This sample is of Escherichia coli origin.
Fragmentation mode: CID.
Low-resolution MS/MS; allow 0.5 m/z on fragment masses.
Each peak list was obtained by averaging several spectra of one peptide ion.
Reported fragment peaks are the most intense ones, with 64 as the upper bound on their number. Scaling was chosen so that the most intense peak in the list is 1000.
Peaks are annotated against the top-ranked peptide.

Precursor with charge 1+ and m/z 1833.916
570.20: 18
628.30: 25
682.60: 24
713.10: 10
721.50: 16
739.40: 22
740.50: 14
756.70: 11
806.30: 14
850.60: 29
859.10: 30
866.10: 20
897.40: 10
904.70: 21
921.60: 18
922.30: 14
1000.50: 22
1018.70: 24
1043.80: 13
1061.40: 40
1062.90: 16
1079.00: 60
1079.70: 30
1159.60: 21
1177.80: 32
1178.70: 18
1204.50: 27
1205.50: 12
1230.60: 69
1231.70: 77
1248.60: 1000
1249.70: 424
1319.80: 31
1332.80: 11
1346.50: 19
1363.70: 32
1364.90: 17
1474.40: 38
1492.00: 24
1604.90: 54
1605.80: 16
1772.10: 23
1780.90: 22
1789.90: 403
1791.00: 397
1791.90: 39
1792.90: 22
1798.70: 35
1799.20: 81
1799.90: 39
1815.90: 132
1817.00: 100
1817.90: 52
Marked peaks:
* 1177.80 = y10
* 1178.70 = y10 13C
* 1248.60 = y11
* 1249.70 = y11 13C
* 1604.90 = y14
* 1605.80 = y14 13C
* 1815.90 = prec-H2O
Proposed sequence: TQLQDAVPMTLGQEFR [0.90]
Mods: none | Molecular formula: C79H128N22O26S | Calculated monoisotopic mass: 1832.9091 Da | Source protein: Aspartate ammonia-lyase (aspA, P0AC38) | Residues: 190-205 | Order not fixed by the main ion series: T1-Q2, L3-D5, V7-R16